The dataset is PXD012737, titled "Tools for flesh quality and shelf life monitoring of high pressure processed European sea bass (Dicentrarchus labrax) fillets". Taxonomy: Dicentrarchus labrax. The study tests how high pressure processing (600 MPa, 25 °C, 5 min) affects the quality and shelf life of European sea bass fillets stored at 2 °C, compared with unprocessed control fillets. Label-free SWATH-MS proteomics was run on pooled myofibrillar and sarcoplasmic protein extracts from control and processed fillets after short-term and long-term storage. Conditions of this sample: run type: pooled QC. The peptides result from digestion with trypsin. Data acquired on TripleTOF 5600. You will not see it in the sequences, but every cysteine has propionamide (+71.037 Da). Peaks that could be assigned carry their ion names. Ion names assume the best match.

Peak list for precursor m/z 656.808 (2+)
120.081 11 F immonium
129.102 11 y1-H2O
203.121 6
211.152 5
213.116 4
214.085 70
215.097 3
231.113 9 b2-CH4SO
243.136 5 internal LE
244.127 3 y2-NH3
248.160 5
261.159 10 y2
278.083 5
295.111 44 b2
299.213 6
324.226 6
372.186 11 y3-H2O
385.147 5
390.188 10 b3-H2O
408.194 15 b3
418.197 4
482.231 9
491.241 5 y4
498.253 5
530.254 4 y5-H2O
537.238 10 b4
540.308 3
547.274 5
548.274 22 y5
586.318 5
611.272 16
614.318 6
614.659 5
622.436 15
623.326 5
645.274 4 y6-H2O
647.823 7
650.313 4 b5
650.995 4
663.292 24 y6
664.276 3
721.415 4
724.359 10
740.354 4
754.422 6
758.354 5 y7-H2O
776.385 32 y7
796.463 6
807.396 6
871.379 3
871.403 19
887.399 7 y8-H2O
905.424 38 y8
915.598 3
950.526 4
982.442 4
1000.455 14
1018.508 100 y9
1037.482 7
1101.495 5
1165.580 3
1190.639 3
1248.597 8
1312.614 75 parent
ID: FM[Oxidation]LELDGTENK 99%
Chemical formula: C56H89N13O21S
Theoretical neutral mass: 1311.6017 Da
Matched intensity: 59%
Bonds covered: 7 of 10
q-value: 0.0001
Observed mass: 1311.601 Da
Stretches of unproven order: F1-M2, T8-E9, N10-K11